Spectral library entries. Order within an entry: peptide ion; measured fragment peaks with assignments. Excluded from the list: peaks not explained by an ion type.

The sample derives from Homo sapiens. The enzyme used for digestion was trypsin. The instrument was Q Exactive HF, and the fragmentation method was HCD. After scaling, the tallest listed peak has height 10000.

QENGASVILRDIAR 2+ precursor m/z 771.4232
175.119 <1876> [y1]
199.181 <139> [internal IL-28]
227.174 <138> [internal IL]
230.113 <236> [a2]
240.098 <130> [b2-18]
241.081 <159> [b2-17]
246.157 <148> [y2]
258.107 <314> [b2]
355.125 <139> [b3-17]
359.240 <2770> [y3]
412.147 <474> [b4-17]
474.268 <426> [y4]
483.185 <315> [b5-17]
521.826 <130> [y9^2]
585.854 <151> [y11^2]
613.349 <221> [y5-17]
634.359 <215> [y12-17^2]
642.873 <2031> [y12^2]
707.393 <139> [y13^2]
726.426 <479> [y6-17]
762.419 <4748> [precursor-18^2]
762.914 <10000> [precursor-17^2]
839.513 <664> [y7-17]
938.583 <203> [y8-17]
1025.618 <550> [y9-17]
1042.637 <147> [y9]
1068.569 <164> [b10]
1165.604 <172> [b11-18]
1166.593 <398> [b11-17]
1183.609 <1774> [b11]
1267.703 <328> [y12-17]
1296.682 <190> [b12]
1339.736 <227> [a13]
1350.712 <196> [b13-17]
1367.727 <728> [b13]
Probability correct: 99%

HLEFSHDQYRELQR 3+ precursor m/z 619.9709
136.076 <1062> [immonium Y]
175.119 <1735> [y1]
223.156 <4365> [a2]
251.151 <4077> [b2]
362.183 <1210> [b3-18]
380.191 <427> [b3]
416.258 <464> [y3]
496.767 <2090> [y7^2]
554.276 <267> [y8^2]
613.970 <637> [precursor-18^3]
614.298 <1614> [b5]
622.812 <522> [y9^2]
657.804 <263> [y10-17^2]
666.325 <873> [y10^2]
731.340 <302> [y11-17^2]
739.862 <3450> [y11^2]
795.378 <1570> [y12-18^2]
795.876 <1685> [y12-17^2]
804.383 <10000> [y12^2]
847.435 <288> [y6-17]
852.413 <776> [y13-17^2]
860.926 <7778> [y13^2]
866.389 <580> [b7]
992.532 <583> [y7]
1090.513 <363> [y8-17]
Probability correct: 99%

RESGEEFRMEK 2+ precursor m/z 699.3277
112.088 <492> [immonium R-17]
120.081 <276> [immonium F]
129.103 <1618> [y1-18]
130.087 <343> [y1-17]
147.113 <633> [y1]
286.150 <310> [b2]
407.200 <399> [y3]
496.235 <1062> [b8^2]
559.250 <673> [b5]
561.755 <312> [b9^2]
612.281 <598> [y10-18^2]
621.288 <286> [y10^2]
626.274 <2417> [b10^2]
626.772 <3022> [b10^2 13C]
660.297 <353> [a6]
688.290 <1910> [b6]
690.320 <3298> [precursor-18^2]
690.818 <10000> [precursor-17^2]
710.367 <1568> [y5]
835.375 <292> [b7]
839.411 <633> [y6]
974.443 <356> [b8-17]
1112.509 <573> [y9]
1241.555 <542> [y10]
Probability correct: 99%

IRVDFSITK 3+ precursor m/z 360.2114
84.081 <2681> [immonium K-17]
86.097 <7065> [immonium L/I]
101.107 <281> [immonium K]
112.087 <231> [immonium R-17]
120.081 <10000> [immonium F]
129.102 <3059> [y1-18]
130.087 <1624> [y1-17]
147.113 <3677> [y1]
173.129 <1580> [internal SI-28]
181.125 <341> [y3^2]
187.108 <253> [internal VD-28]
187.144 <303> [internal IT-28]
201.124 <773> [internal SI]
215.101 <215> [internal VD]
215.138 <373> [internal IT]
230.150 <1281> [y2-18]
235.107 <396> [internal FS]
242.648 <902> [b4^2]
248.160 <6885> [y2]
253.166 <1903> [b2-17]
270.193 <1400> [b2]
341.267 <266> [a3]
369.258 <450> [b3]
371.203 <1272> [internal RVD]
430.263 <357> [y4-18]
448.276 <3047> [y4]
467.262 <211> [b4-17]
474.266 <336> [y8-18^2]
483.272 <515> [y8^2]
484.287 <9805> [b4]
595.345 <570> [y5]
603.358 <510> [a5]
631.357 <2250> [b5]
690.396 <591> [a6]
700.378 <935> [b6-18]
718.390 <1255> [b6]
Probability correct: 90%

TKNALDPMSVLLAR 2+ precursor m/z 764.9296
158.093 <480> [y1-17]
175.120 <2073> [y1]
212.140 <607> [b2-18]
230.150 <1935> [b2]
299.173 <519> [internal NAL]
318.150 <626> [internal MSV]
344.195 <955> [b3]
359.242 <629> [y3]
414.200 <599> [internal NALD]
415.230 <637> [b4]
528.313 <584> [b5]
643.336 <1421> [b6]
714.403 <554> [y13^2]
756.412 <609> [precursor-17^2]
886.521 <10000> [y8]
1001.547 <3416> [y9]
1114.635 <2230> [y10]
1185.670 <1592> [y11]
1299.716 <3093> [y12]
Probability correct: 99%

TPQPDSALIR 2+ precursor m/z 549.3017
84.045 <2084> [immonium Q-17]
86.097 <2637> [immonium L/I]
101.072 <4492> [immonium Q]
171.113 <1661> [a2]
175.119 <1908> [y1]
181.098 <399> [b2-18]
198.123 <459> [internal PQ-28]
199.108 <992> [b2]
226.119 <2368> [internal PQ]
288.203 <427> [y2]
299.172 <448> [a3]
309.158 <309> [b3-18]
327.166 <539> [b3]
386.221 <503> [y7^2]
401.287 <415> [y3]
441.246 <2891> [y8-18^2]
472.327 <276> [y4]
490.267 <454> [y9-17^2]
498.773 <977> [y9^2]
540.299 <383> [precursor-18^2]
559.357 <1708> [y5]
674.389 <826> [y6]
771.437 <10000> [y7]
882.471 <800> [y8-17]
899.496 <1516> [y8]
Probability correct: 99%